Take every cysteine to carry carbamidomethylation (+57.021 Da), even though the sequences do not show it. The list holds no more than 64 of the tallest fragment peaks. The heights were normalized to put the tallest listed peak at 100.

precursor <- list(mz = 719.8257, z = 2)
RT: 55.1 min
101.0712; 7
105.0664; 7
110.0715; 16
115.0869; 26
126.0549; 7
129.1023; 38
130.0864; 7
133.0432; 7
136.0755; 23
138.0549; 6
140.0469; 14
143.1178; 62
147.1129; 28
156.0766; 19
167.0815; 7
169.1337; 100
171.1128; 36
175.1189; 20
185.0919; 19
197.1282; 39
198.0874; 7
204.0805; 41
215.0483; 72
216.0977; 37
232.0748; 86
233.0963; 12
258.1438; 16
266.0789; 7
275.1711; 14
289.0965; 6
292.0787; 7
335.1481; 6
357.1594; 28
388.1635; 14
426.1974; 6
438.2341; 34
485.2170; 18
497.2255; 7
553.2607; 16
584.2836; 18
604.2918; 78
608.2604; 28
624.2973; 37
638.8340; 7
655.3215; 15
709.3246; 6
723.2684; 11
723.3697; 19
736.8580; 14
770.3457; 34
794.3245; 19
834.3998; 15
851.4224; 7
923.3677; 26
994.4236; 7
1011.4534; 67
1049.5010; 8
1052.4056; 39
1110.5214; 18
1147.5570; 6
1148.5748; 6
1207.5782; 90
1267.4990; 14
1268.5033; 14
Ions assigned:
y10	1207.58
b2	232.07
y10 2+	604.29
y8	1011.45
a2	204.08
y1-H2O	129.10
y5	624.30
y3	438.23
y1	147.11
int CPV	357.16
imm(Y)	136.08
y6	723.37
int PVCQ	485.22
y9	1110.52
int PVCQV	584.28
y2-NH3	258.14
y4	553.26
y7-NH3	834.40
int PVCQVA	655.32
int VCQ	388.16
y2	275.17
y1-NH3	130.09
imm(C(cam))	133.04
y7	851.42
y8-NH3	994.42
y8-H2O 2+	497.23
imm(Q)	101.07
Candidate peptides:
  ACPVCQVADYQK [99%]
Elemental formula: C60H95N17O20S2
Mass error: -0.9 ppm
Intensity explained: 49%
Protein: MRH domain-containing protein (NEMVEDRAFT_v1g238581, A7RIP3)
Observed mass: 1437.637 Da
Order not shown by the fragments: A1-C2

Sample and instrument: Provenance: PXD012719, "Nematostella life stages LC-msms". Taxonomy: Nematostella vectensis. The proteins were cleaved with trypsin. Fragment spectra were generated by HCD and measured on Q Exactive.